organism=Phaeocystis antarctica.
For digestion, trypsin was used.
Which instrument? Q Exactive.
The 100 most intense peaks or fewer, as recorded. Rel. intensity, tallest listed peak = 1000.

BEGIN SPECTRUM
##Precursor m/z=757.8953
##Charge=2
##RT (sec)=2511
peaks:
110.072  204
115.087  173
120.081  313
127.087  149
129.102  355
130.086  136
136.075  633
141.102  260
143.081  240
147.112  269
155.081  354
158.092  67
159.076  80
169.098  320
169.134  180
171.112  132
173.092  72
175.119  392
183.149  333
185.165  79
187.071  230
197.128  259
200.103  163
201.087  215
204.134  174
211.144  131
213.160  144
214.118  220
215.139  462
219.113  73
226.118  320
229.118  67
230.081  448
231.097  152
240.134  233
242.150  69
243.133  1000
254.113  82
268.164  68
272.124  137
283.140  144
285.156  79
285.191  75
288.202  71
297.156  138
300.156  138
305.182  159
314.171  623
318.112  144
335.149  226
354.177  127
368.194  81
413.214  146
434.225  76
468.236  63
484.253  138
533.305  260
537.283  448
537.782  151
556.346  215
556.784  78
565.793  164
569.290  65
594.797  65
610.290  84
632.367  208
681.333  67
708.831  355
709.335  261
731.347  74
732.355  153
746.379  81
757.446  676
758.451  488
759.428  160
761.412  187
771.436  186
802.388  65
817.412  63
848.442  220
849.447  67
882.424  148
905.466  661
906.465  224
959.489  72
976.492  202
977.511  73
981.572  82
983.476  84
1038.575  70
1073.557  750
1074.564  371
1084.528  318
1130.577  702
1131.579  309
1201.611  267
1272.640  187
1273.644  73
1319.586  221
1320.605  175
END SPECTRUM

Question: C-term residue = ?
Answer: That is arginine (R).

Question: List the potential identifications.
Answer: LEAAGPAGSEVSLASR [99%]

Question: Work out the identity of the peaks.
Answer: 158.092: y1-NH3, 175.119: y1, 200.103: int. AAG, 215.139: a2, 226.118: int. AGP, 243.133: b2, 254.113: int. EAA-H2O, 272.124: int. EAA, 283.140: int. GPAG, 297.156: int. AAGP, 314.171: b3, 533.305: y5, 537.283: y11²⁺, 537.782: y11²⁺ 13C, 556.784: y12-H2O²⁺, 565.793: y12²⁺, 632.367: y6, 761.412: y7, 848.442: y8, 849.447: y8 13C, 905.466: y9, 906.465: y9 13C, 959.489: y10-NH3, 976.492: y10, 1073.557: y11, 1074.564: y11 13C, 1130.577: y12, 1131.579: y12 13C, 1201.611: y13, 1272.640: y14, 1273.644: y14 13C

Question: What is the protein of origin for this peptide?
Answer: Peptidase S9 prolyl oligopeptidase catalytic domain-containing protein (PANT1444_LOCUS16747, A0A7S0HU05), residues 246 to 261.

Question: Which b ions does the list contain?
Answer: b2 and b3.

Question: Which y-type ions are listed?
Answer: y1, y5, y6, y7, y8, y9, y10, y11, y12, y13 and y14.